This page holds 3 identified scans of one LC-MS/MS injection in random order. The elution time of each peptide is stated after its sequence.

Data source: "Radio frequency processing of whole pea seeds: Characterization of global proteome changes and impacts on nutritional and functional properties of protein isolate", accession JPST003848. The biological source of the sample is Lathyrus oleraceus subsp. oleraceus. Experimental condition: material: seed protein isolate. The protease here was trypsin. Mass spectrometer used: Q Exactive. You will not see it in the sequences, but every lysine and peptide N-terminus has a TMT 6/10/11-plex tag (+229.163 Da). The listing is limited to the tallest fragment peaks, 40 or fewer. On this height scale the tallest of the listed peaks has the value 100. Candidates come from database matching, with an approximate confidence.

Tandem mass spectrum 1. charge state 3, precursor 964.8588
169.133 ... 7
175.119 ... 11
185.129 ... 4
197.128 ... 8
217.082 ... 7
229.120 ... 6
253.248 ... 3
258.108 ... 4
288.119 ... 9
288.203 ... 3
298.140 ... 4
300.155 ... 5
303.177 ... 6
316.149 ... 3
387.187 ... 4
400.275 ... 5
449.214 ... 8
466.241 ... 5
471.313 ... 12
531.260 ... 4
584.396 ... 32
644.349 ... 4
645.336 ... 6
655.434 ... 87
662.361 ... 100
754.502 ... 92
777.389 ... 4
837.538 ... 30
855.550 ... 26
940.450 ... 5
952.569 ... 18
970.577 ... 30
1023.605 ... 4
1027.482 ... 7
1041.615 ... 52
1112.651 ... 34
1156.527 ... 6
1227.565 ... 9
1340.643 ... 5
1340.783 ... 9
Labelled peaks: 175.119: y(1) +R, 303.177: y(3) +GA, 466.241: y(4) +Y, 662.361: y(6) +PV, 777.389: y(7) +D, 940.450: y(8) +Y, 1027.482: y(9) +S, 1156.527: y(10) +E, 1227.565: y(11) +A, 1340.643: y(12) +L, 400.275: b(2) +GI, 471.313: b(3) +A, 584.396: b(4) +L, 655.434: b(5) +A, 754.502: b(6) +V, 855.550: b(7) +T, 970.577: b(8) +D, 1041.615: b(9) +A, 1112.651: b(10) +A, 449.214: y(4)-NH3, 645.336: y(6)-NH3, 837.538: b(7)-H2O, 952.569: b(8)-H2O, 1023.605: b(9)-H2O, 169.133: internal PV-CO, 185.129: internal IA, 197.128: internal PV, 217.082: internal TD, 229.120: internal LD, 258.108: internal DAA, 288.119: internal TDA, 298.140: internal VTD-H2O, 300.155: internal ALD, 316.149: internal VTD, 387.187: internal AVTD
Possible identities:
* GIALAVTDAALDLVLAESYDPVYGAR, probability 0.99
Elution time: 110.5 minutes

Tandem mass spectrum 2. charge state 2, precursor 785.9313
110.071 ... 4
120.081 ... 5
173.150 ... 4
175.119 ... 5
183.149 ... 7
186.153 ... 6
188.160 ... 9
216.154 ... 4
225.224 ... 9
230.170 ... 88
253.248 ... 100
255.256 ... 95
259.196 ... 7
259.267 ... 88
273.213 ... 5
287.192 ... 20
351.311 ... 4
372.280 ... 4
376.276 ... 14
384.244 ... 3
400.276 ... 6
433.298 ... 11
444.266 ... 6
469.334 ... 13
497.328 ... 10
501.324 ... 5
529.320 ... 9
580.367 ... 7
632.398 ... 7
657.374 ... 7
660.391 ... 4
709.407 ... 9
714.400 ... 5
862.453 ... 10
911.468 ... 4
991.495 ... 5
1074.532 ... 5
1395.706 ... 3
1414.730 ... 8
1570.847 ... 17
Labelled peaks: 376.276: y(1) +K, 433.298: y(2) +G, 580.367: y(3) +F, 709.407: y(4) +E, 911.468: y(6) +SN(+0.98), 1074.532: y(7) +Y, 287.192: b(1) +G, 384.244: b(2) +P, 497.328: b(3) +I, 660.391: b(4) +Y, 862.453: b(6) +SN(+0.98), 991.495: b(7) +E, 259.196: a(1), 469.334: a(3), 632.398: a(4), 1570.847: precursor, 120.081: imm F, 230.170: tag ion
Possible identities:
* GPIYSN(+0.98)EFGK, probability 0.98
Elution time: 51.5 minutes

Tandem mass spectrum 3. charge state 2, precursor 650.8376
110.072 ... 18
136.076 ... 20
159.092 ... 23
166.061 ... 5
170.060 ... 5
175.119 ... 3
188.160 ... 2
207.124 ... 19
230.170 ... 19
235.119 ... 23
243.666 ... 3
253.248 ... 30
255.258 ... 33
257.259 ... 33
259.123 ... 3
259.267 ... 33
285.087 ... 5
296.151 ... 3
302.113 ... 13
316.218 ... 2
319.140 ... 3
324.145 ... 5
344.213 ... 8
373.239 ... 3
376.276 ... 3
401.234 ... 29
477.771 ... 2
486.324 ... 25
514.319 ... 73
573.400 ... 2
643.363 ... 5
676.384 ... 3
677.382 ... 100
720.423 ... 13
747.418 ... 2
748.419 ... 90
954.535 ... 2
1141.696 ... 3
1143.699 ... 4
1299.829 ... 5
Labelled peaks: 319.140: y(2) +WN, 344.213: b(1) +N, 401.234: b(2) +G, 514.319: b(3) +I, 677.382: b(4) +Y, 748.419: b(5) +A, 302.113: y(2)-NH3, 316.218: a(1), 373.239: a(2), 486.324: a(3), 720.423: a(5), 207.124: internal PH-CO, 235.119: internal PH, 296.151: internal HW-CO, 324.145: internal HW, 110.072: imm H, 136.076: imm Y, 159.092: imm W, 230.170: tag ion
Possible identities:
* NGIYAPHWN, probability 0.98
Elution time: 46.7 minutes